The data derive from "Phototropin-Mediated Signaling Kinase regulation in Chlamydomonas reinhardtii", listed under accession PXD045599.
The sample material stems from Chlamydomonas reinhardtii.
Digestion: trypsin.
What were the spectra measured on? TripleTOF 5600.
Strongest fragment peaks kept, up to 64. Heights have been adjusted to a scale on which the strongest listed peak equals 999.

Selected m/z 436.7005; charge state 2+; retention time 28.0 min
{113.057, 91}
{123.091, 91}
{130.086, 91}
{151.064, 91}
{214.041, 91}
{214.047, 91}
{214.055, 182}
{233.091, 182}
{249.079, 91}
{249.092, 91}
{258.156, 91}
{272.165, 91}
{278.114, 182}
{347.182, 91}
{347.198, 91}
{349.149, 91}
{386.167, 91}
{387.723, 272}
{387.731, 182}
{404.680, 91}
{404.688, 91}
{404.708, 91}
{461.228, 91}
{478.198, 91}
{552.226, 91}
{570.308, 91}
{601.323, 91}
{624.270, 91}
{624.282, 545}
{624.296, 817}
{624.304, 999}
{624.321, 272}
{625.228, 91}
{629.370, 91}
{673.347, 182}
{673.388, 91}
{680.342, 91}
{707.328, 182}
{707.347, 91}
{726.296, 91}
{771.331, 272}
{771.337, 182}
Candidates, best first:
- TM(+15.99)YNAEK - very likely
PTMs: oxidation on M2
Molecular formula: C36H57N9O14S
Share of listed intensity explained: 22%
Taxon: Chlamydomonas reinhardtii
Residues whose order the peaks leave open: A5-K7
Assigned peaks:
{113.057, 91} = ?
{123.091, 91} = ?
{130.086, 91} = y1-NH3
{151.064, 91} = ?
{214.041, 91} = ?
{214.047, 91} = ?
{214.055, 182} = ?
{233.091, 182} = ?
{249.079, 91} = ?
{249.092, 91} = b2
{258.156, 91} = ?
{272.165, 91} = ?
{278.114, 182} = ?
{347.182, 91} = ?
{347.198, 91} = y3
{349.149, 91} = YNA internal
{386.167, 91} = y6++
{387.723, 272} = ?
{387.731, 182} = ?
{404.680, 91} = ?
{404.688, 91} = ?
{404.708, 91} = ?
{461.228, 91} = y4
{478.198, 91} = ?
{552.226, 91} = ?
{570.308, 91} = ?
{601.323, 91} = ?
{624.270, 91} = ?
{624.282, 545} = ?
{624.296, 817} = y5
{624.304, 999} = ?
{624.321, 272} = ?
{625.228, 91} = ?
{629.370, 91} = ?
{673.347, 182} = ?
{673.388, 91} = ?
{680.342, 91} = ?
{707.328, 182} = ?
{707.347, 91} = ?
{726.296, 91} = ?
{771.331, 272} = ?
{771.337, 182} = y6